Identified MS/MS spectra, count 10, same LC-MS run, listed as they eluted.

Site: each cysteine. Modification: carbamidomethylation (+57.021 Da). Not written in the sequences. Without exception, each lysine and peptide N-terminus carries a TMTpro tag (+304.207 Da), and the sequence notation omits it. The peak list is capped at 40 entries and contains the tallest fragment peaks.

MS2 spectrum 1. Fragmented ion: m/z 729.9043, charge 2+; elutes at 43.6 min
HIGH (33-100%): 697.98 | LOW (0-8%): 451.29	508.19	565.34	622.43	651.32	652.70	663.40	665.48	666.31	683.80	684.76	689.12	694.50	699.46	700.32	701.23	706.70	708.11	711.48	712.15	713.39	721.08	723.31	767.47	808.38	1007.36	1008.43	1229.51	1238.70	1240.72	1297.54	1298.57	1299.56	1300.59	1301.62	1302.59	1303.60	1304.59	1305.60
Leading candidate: M(ox)AQWGNK
ID confidence: 85%
Calculated monoisotopic mass: 1457.7946 Da
Precursor mass error: -0.4 ppm
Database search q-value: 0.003
Peak labels:
651.32	b3
721.08	prec-H2O(2+)
808.38	y4
1007.36	y6

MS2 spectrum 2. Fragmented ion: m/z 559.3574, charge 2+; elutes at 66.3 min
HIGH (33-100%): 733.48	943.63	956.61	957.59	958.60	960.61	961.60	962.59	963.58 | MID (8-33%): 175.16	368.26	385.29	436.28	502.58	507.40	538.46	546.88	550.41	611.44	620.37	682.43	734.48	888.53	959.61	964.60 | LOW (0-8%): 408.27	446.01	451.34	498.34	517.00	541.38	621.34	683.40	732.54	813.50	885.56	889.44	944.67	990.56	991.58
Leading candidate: MALLPIR
ID confidence: 99%
Calculated monoisotopic mass: 1116.7014 Da
Precursor mass error: -1.0 ppm
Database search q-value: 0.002
Peak labels:
175.16	y1
368.26	y3-NH3
385.29	y3
408.27	a1
436.28	b1
498.34	y4
507.40	b2
550.41	prec-H2O(2+)
611.44	y5
620.37	b3
621.34	b3 isotope
682.43	y6
683.40	y6 isotope
733.48	b4
734.48	b4 isotope
813.50	b5-NH3
943.63	b6
944.67	b6 isotope

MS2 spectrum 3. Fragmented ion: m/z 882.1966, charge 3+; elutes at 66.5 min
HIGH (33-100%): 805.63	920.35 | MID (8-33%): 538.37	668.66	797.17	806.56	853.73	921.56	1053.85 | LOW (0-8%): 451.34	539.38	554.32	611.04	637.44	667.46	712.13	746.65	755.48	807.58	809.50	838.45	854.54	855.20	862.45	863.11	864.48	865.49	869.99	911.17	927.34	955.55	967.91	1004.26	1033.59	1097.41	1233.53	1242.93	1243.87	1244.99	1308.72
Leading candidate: KGSLLIDSSTIDPAVSK isolated at M+1
ID confidence: 99%
Calculated monoisotopic mass: 2642.5676 Da
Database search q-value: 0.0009
Peak labels:
451.34	y1
538.37	y2
539.38	y2 isotope
611.04	b6(2+)
637.44	y3
668.66	b7(2+)
712.13	b8(2+)
755.48	b9(2+)
797.17	b10-H2O(2+)
805.63	y5
806.56	y5 isotope
853.73	b11-H2O(2+) or a3
862.45	b11(2+)
864.48	b3-NH3
865.49	b3-NH3 isotope
911.17	b12-H2O(2+)
920.35	b12(2+)
1004.26	b14(2+)
1033.59	y7
1053.85	b15(2+)
1308.72	y10

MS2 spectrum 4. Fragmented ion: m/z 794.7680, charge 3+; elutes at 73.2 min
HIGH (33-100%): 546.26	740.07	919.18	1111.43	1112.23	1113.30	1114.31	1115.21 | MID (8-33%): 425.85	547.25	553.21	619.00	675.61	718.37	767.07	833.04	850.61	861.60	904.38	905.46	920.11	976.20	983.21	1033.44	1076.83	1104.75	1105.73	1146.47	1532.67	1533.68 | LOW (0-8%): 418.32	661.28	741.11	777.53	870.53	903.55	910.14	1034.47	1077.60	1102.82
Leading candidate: LKPGTMIEWGN(deam)NWAR
ID confidence: 95%
Calculated monoisotopic mass: 2381.2811 Da
Precursor mass error: +0.4 ppm
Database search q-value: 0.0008
Peak labels:
418.32	b1
425.85	b2(2+)
546.26	y4
547.25	y4 isotope
553.21	b5(2+)
619.00	b6(2+)
661.28	y5
675.61	b7(2+)
718.37	y6
740.07	b8(2+)
767.07	y13(2+)
833.04	b9(2+)
850.61	b2
861.60	b10(2+)
904.38	y7
905.46	y7 isotope
910.14	b11-H2O(2+)
919.18	b11(2+)
976.20	b12(2+)
983.21	y14(2+)
1033.44	y8
1034.47	y8 isotope
1104.75	b14(2+)
1105.73	b5
1146.47	y9
1532.67	y13
1533.68	y13 isotope

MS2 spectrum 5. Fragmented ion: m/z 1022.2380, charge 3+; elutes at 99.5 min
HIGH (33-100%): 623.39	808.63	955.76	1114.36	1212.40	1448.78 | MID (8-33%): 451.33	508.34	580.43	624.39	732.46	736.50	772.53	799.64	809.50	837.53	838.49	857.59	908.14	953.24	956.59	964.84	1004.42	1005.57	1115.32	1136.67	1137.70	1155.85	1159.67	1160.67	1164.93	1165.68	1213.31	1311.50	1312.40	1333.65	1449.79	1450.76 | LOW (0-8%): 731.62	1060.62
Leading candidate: LLLQCQVSSDPPATIIWTLN(deam)GK isolated at M+1
ID confidence: 90%
Calculated monoisotopic mass: 3062.6971 Da
Peak labels:
451.33	y1
508.34	y2
580.43	b7(2+)
623.39	y3
624.39	y3 isotope
736.50	y4
772.53	b4
799.64	y12-H2O(2+)
808.63	y12(2+)
837.53	y5
838.49	y5 isotope
908.14	b14(2+)
953.24	y15(2+)
955.76	b15-H2O(2+)
964.84	b15(2+)
1060.62	b6
1114.36	b17(2+)
1136.67	y7
1137.70	y7 isotope
1155.85	b18-H2O(2+)
1159.67	b7
1160.67	b7 isotope
1164.93	b18(2+)
1212.40	b19-H2O(2+)
1448.78	b10
1449.79	b10 isotope

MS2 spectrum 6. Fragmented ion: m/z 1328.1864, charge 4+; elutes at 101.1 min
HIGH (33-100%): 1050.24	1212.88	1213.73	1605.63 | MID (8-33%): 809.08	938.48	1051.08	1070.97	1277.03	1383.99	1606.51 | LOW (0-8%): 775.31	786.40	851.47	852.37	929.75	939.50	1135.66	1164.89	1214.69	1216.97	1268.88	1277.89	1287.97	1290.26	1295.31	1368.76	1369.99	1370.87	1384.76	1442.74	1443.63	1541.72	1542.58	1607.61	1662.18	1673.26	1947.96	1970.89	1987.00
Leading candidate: LGDNAYPFTLQM(ox)VTNLPCSVTLQPGPEDAGKPCGIDFEVK isolated at M+2
ID confidence: 85%
Calculated monoisotopic mass: 5306.7123 Da
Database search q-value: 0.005
Peak labels:
775.31	b5
929.75	y11(2+)
938.48	b6
939.50	b6 isotope
1050.24	b16(2+)
1070.97	y24(3+)
1135.66	y15(2+)
1212.88	y17(2+) or y28(3+)
1277.03	y18(2+)
1368.76	y9
1383.99	y20(2+)
1442.74	b23(2+)
1605.63	y24(2+)
1662.18	y25(2+)

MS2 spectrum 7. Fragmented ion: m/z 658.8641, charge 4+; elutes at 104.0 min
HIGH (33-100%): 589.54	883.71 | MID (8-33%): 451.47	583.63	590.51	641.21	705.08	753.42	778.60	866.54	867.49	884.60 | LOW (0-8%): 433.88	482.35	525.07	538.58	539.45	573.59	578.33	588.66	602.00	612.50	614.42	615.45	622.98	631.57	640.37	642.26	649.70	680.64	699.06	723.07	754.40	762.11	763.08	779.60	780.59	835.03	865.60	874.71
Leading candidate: SVFDIPIFTEEFLNHSK isolated at M+1
ID confidence: 99%
Calculated monoisotopic mass: 2630.4241 Da
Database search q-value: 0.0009
Peak labels:
451.47	y1
589.54	y12(3+)
705.08	y9(2+)
753.42	b4
754.40	b4 isotope
778.60	y10(2+)
835.03	y11(2+)
866.54	b5
867.49	b5 isotope
883.71	y12(2+)

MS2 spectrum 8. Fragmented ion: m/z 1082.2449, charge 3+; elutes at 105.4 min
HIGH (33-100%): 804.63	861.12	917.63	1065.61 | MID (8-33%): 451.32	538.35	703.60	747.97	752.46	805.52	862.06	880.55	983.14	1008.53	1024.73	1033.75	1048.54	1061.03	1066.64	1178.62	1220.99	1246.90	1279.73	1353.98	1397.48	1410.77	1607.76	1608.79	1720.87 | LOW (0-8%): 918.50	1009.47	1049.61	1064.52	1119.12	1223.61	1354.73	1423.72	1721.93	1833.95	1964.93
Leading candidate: GGCVDSTNQSLALLLMTLGQQDVSK isolated at M+1
ID confidence: 99%
Calculated monoisotopic mass: 3242.7136 Da
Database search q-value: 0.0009
Peak labels:
451.32	y1
538.35	y2
747.97	b12(2+)
752.46	y4
804.63	b13(2+)
861.12	b14(2+)
880.55	y5
917.63	b15(2+)
983.14	b16(2+)
1008.53	y6
1009.47	y6 isotope
1024.73	b17-H2O(2+)
1033.75	b17(2+)
1048.54	y7-NH3
1049.61	y7-NH3 isotope
1065.61	y7
1066.64	y7 isotope
1178.62	y8
1223.61	b9
1246.90	b21(2+)
1279.73	y9
1353.98	b23(2+)
1397.48	b24(2+)
1410.77	y10
1423.72	b11
1607.76	b13
1608.79	b13 isotope
1720.87	b14
1721.93	b14 isotope
1833.95	b15
1964.93	b16

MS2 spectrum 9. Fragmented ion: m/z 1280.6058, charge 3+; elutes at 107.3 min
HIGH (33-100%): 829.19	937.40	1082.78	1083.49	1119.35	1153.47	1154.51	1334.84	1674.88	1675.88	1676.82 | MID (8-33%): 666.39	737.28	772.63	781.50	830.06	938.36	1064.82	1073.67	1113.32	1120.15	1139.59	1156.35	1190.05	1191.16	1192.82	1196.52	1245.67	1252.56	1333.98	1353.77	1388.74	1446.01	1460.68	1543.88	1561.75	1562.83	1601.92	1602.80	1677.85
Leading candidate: NLFFQCMSQTLPTSNYFTTVSESLADDSSSR isolated at M+2
ID confidence: 85%
Other contenders: NLFFQCMSQTLPTSN(deam)YFTTVSESLADDSSSR isolated at M+1 [5%]
Calculated monoisotopic mass: 3836.7834 Da
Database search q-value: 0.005
Peak labels (first sequence):
666.39	y6
737.28	y7
781.50	b10(2+)
937.40	y9
938.36	y9 isotope
1073.67	y20-H2O(2+)
1082.78	y20(2+)
1119.35	b16(2+)
1153.47	y11
1154.51	y11 isotope
1190.05	y22(2+)
1192.82	b17(2+)
1245.67	b7
1252.56	y12
1353.77	y25-H2O(2+) or y13
1460.68	b9
1561.75	b10
1562.83	b10 isotope
1674.88	b11
1675.88	b11 isotope

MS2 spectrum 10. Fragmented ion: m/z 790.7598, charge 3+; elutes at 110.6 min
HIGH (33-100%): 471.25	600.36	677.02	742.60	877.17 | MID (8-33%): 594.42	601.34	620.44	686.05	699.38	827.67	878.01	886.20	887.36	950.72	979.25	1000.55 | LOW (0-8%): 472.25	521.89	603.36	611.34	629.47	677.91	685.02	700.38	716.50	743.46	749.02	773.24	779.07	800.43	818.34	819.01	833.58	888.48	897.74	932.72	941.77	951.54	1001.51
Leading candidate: YAENFIQSIISTVEPAQR
ID confidence: 90%
Calculated monoisotopic mass: 2369.2552 Da
Precursor mass error: +1.0 ppm
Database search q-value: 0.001
Peak labels:
471.25	y4
472.25	y4 isotope
600.36	y5
601.34	y5 isotope
677.02	b9-H2O(2+)
686.05	b9(2+)
699.38	y6
700.38	y6 isotope
742.60	b10(2+)
800.43	y7
827.67	b12-H2O(2+)
877.17	b13-H2O(2+)
886.20	b13(2+)
887.36	y8
888.48	y8 isotope
950.72	b14(2+)
1000.55	y9
1001.51	y9 isotope

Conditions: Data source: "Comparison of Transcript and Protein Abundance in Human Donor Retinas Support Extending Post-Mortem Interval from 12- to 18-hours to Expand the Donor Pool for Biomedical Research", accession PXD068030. The sample was prepared from Homo sapiens. The study tested whether extending the post-mortem interval from 12 to 18 hours changes transcript and protein abundance in human donor retinas. Paired eyes from 7 donors were used: the right eye retina was preserved at 12 hours and the left eye at 18 hours. Proteins were measured by TMTpro 16-plex quantitative proteomics, with all samples in one multiplex split into high-pH fractions. The sample was digested using trypsin. Spectra were recorded on Orbitrap Eclipse using CID fragmentation. Low-resolution MS/MS; allow 0.5 m/z on fragment masses.